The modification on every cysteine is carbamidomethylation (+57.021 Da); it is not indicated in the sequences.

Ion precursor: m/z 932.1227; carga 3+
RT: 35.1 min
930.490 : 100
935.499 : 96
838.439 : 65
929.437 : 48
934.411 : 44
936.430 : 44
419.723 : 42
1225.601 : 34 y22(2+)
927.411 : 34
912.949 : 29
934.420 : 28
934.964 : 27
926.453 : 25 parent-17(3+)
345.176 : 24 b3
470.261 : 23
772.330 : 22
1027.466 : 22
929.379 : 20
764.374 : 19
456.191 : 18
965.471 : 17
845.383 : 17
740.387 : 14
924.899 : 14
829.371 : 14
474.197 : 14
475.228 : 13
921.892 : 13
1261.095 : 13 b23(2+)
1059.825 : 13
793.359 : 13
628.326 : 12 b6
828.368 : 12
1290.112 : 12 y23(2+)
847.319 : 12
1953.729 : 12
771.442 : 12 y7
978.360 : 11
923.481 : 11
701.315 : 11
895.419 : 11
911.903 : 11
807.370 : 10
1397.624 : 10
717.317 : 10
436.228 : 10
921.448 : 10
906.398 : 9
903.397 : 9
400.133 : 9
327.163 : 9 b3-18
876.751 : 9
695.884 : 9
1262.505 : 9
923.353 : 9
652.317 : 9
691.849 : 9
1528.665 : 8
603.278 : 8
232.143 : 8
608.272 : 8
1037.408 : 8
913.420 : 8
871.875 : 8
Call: SKEPSVVYFDEGDNKDNVVATPEVR (prob. 60%)
Neutral mass: 2793.346 Da

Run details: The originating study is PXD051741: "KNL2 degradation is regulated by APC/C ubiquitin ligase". Taxon: Arabidopsis thaliana. Proteolysis was carried out with trypsin. Acquisition instrument: maXis.